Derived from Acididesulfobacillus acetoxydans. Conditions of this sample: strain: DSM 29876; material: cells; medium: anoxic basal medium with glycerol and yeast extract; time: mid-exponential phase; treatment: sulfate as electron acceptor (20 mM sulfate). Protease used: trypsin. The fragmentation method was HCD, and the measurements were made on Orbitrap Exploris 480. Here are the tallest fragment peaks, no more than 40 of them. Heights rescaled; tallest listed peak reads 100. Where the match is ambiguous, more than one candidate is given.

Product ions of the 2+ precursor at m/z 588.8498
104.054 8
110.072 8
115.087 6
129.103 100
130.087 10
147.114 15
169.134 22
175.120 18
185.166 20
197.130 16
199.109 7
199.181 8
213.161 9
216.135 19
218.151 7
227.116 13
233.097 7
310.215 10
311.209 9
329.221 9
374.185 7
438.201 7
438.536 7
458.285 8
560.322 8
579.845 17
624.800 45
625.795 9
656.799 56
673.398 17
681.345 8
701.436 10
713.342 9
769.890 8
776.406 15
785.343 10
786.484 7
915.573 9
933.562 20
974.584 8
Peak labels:
  175.120 y1
  560.322 y6
  673.398 y7
  786.484 y8
  933.562 y9
  458.285 y9-18^2
  227.116 b2-17
  374.185 b3-17
  579.845 precursor-18^2
Best match: SRFILVTGGAR (confidence 0.99)
Modified residues: none
Chemical formula: C52H89N17O14
Mass error: +6.4 ppm
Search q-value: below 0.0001
Protein match: Adenosylcobinamide kinase (DEACI_2454, A0A8S0Y384)
Observed mass: 1175.685 Da
Residues the ladder does not order: S1-R2, V6-A10